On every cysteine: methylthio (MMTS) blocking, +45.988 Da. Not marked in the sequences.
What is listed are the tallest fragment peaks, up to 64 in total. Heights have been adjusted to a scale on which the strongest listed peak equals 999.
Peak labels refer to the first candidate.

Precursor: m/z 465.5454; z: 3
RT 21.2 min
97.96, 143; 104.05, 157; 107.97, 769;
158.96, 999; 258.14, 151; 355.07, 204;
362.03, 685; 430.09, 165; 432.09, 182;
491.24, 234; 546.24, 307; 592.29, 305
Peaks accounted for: y_4 = 491.24; y_5 = 592.29; b_4 = 546.24; y_2-18 = 258.14; immonium M = 104.05
What it could be:
- MREEEQTSQEK: 90%
PTMs: none
Molecular formula: C54H91N17O24S
Monoisotopic mass: 1393.6144 Da
Precursor error: +0.0 ppm
Bonds covered: 3 of 10
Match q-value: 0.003
From protein: General transcriptional corepressor CYC8 (CYC8, P14922)
Residues: 932-942
Observed mass: 1393.614 Da
Order not shown by the fragments: M1-E4, E5-Q6, S8-K11

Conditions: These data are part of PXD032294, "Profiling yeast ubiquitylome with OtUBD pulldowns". Sample source (organism): Saccharomyces cerevisiae. Sample details: material: whole cell lysate, affinity pulldown eluate; medium: YPD; time: mid-exponential phase. Cleaved with trypsin. Data were collected on Q Exactive.